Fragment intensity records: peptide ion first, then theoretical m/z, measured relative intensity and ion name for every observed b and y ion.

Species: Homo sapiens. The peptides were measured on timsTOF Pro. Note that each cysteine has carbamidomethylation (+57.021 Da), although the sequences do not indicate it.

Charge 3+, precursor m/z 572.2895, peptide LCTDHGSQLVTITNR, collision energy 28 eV
[604.341,100] [y(5)]
[390.210,75] [y(3)]
[801.389,46] [y(14)++]
[684.277,45] [b(6)]
[703.410,45] [y(6)]
[450.187,42] [b(8)++]
[1012.452,40] [b(9)]
[721.373,37] [y(13)++]
[606.788,32] [b(11)++]
[503.294,31] [y(4)]
[816.494,29] [y(7)]
[490.197,29] [b(4)]
[506.729,26] [b(9)++]
[771.309,24] [b(7)]
[899.368,23] [b(8)]
[289.162,22] [y(2)]
[627.255,22] [b(5)]
[1031.584,22] [y(9)]
[944.552,21] [y(8)]

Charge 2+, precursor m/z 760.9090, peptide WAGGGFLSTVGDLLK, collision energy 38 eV
[745.445,100] [y(7)]
[877.420,88] [b(9)]
[372.167,76] [b(4)]
[1149.651,66] [y(11)]
[1206.673,65] [y(12)]
[832.477,62] [y(8)]
[644.398,62] [y(6)]
[1334.731,60] [y(14)]
[776.373,58] [b(8)]
[1263.694,52] [y(13)]
[258.124,51] [b(2)]
[545.329,48] [y(5)]
[945.562,40] [y(9)]

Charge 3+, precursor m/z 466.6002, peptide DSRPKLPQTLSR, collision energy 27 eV
[701.394,100] [y(6)]
[375.235,62] [y(3)]
[359.167,45] [b(3)]
[697.399,38] [b(6)]
[598.367,36] [y(10)++]
[584.315,35] [b(5)]
[476.283,34] [y(4)]
[349.203,30] [b(6)++]
[604.341,28] [y(5)]

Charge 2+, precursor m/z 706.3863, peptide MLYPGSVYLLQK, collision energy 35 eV
[1004.578,100] [y(9)]
[501.340,68] [y(4)]
[850.503,52] [y(7)]
[1167.641,42] [y(10)]
[763.471,41] [y(6)]
[505.248,35] [b(4)]
[388.255,35] [y(3)]
[907.525,30] [y(8)]
[664.403,26] [y(5)]
[245.132,23] [b(2)]

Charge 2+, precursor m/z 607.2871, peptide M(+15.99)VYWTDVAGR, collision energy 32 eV
[618.321,100] [y(6)]
[804.400,69] [y(7)]
[967.463,62] [y(8)]
[697.301,55] [b(5)]
[402.246,55] [y(4)]
[410.174,47] [b(3)]
[596.254,41] [b(4)]
[517.273,34] [y(5)]
[1066.532,28] [y(9)]

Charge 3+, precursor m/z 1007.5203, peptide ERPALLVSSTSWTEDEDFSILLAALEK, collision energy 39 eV
[680.409,100] [b(6)]
[714.878,83] [b(13)++]
[957.598,59] [y(9)]
[460.277,51] [y(4)]
[870.566,47] [y(8)]
[1327.700,46] [b(12)]
[1054.589,45] [b(10)]
[779.477,43] [b(7)]
[866.509,42] [b(8)]
[958.947,42] [b(17)++]
[1078.026,40] [y(19)++]
[644.398,39] [y(6)]
[1245.624,39] [b(22)++]
[527.798,39] [b(10)++]
[1316.661,38] [b(24)++]
[1104.666,38] [y(10)]
[531.314,36] [y(5)]
[389.239,35] [y(3)]
[1075.997,32] [b(19)++]
[757.482,30] [y(7)]
[567.325,28] [b(5)]
[1121.542,28] [y(20)++]
[1348.736,26] [y(12)]
[1219.693,21] [y(11)]
[901.434,14] [b(16)++]
[1141.621,13] [b(11)]
[1463.763,6] [y(13)]